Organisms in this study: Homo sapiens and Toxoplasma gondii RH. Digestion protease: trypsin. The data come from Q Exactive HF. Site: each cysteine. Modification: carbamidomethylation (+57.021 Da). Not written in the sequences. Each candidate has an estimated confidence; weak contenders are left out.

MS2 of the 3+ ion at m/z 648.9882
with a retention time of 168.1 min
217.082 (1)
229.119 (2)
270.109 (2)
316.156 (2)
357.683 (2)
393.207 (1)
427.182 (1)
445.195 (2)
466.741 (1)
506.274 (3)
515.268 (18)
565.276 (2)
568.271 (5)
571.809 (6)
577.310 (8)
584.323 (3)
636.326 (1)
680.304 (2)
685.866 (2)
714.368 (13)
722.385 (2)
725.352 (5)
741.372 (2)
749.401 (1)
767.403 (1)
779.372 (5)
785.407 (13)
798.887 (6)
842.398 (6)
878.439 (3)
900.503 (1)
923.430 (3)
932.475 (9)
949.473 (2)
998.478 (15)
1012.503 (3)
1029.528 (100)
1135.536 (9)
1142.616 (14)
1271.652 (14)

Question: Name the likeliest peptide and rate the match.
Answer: EASASEVELPFAHASFPR
Estimated confidence: almost certain

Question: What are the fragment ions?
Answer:
| m/z | ion |
|---|---|
| 506.274 | y4 |
| 577.310 | y5 |
| 714.368 | y6 |
| 785.407 | y7 |
| 393.207 | y7^2+ |
| 932.475 | y8 |
| 466.741 | y8^2+ |
| 1029.528 | y9 |
| 515.268 | y9^2+ |
| 1142.616 | y10 |
| 571.809 | y10^2+ |
| 1271.652 | y11 |
| 636.326 | y11^2+ |
| 685.866 | y12^2+ |
| 767.403 | y7-H2O |
| 1012.503 | y9-NH3 |
| 270.109 | b3-H2O |
| 217.082 | int. SE |
| 229.119 | int. EV |
| 445.195 | int. SEVE |

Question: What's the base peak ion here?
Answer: m/z 1029.528 = y9; the last 9 residues (PFAHASFPR), charge 1+.